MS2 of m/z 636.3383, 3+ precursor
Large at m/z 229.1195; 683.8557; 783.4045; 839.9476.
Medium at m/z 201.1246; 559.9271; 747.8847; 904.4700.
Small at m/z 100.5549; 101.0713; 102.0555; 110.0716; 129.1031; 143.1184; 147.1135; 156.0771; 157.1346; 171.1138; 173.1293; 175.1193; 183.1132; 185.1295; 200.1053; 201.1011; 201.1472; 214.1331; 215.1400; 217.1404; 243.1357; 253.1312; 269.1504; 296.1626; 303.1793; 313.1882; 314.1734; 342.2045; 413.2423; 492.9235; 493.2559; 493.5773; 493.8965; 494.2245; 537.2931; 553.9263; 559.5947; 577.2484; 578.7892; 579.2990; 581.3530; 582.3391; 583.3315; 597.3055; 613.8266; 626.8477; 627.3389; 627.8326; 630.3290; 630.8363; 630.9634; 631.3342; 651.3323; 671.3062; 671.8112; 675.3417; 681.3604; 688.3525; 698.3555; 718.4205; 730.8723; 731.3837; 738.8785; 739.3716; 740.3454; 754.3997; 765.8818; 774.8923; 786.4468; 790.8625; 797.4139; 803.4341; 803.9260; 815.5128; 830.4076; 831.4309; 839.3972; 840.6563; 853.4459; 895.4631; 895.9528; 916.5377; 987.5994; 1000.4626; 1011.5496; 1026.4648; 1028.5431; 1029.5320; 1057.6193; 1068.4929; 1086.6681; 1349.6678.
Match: VELAQPLRYGENPHQR (prob. 99%)
Mods: none | Theoretical neutral mass: 1905.9809 Da | Precursor mass error: +6.4 ppm | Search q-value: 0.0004 | Protein match: Bifunctional purine biosynthesis protein PurH (purH, A0A1M6IV41) | Position in protein: 204-219 | Residues the ladder does not order: P6-L7, Y9-E11, P13-H14
Assignments:
y1	175.1193
y2	303.1793
y4	537.2931
y4²⁺	269.1504
y5	651.3323
y8	1000.4626
y9²⁺	578.7892
y11²⁺	683.8557
y12²⁺	747.8847
y13²⁺	783.4045
y14²⁺	839.9476
y15²⁺	904.4700
b2	229.1195
b3	342.2045
b4	413.2423
y11-NH3	1349.6678
y11-NH3²⁺	675.3417
y12-H2O²⁺	738.8785
y12-NH3²⁺	739.3716
y13-NH3²⁺	774.8923
y14-NH3²⁺	831.4309
y15-H2O²⁺	895.4631
y15-NH3²⁺	895.9528
a2	201.1246
p-H2O³⁺	630.3290
int. LA-CO	157.1346
int. LA	185.1295
int. AQ	200.1053
int. EL-CO	215.1400
int. EL	243.1357
int. ELA-H2O	296.1626
int. LAQ	313.1882
int. ELA	314.1734
immonium Q	101.0713
immonium E	102.0555
immonium H	110.0716

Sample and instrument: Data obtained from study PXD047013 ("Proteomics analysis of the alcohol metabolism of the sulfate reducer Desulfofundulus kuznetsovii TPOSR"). Taxon: Desulfofundulus sp. TPOSR. Recorded for this sample: strain: TPOSR (DSM 110707); genome: GCF_011393055.1; material: cells; time: mid-exponential phase. Proteins were digested with trypsin. The instrument was Orbitrap Exploris 480, and the fragmentation method was HCD.